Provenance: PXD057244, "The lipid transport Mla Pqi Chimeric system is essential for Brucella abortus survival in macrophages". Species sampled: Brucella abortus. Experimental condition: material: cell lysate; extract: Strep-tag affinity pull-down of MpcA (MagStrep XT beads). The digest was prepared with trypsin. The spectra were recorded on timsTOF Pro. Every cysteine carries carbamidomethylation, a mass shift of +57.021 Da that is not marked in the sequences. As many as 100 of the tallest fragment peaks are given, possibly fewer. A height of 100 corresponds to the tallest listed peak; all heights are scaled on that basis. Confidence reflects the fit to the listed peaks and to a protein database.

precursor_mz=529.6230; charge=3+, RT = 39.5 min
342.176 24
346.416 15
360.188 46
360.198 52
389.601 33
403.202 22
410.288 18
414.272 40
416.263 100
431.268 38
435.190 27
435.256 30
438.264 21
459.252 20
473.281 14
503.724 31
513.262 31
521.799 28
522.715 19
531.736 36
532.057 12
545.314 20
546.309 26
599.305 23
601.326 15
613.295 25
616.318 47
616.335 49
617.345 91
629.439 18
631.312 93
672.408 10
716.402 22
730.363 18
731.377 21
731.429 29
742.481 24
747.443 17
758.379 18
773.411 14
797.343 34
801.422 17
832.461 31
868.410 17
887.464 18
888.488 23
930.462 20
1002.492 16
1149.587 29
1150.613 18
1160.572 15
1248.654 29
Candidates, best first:
1. LQPVYVGDVAEAVAR | 99%
Molecular formula: C71H115N19O22
Calculated mass: 1585.8464 Da
Bond coverage: 7 of 14
Protein's organism: Brucella abortus
Stretches of unproven order: L1-P3, G7-V9, A12-R15
Peaks accounted for: 416.263 = y(4), 545.314 = y(5), 616.335 = y(6), 887.464 = y(9), 1149.587 = y(11), 1248.654 = y(12), 438.264 = b(4), 601.326 = b(5), 599.305 = y(6)-NH3, 616.318 = y(12)-NH3++, 435.190 = YVGD internal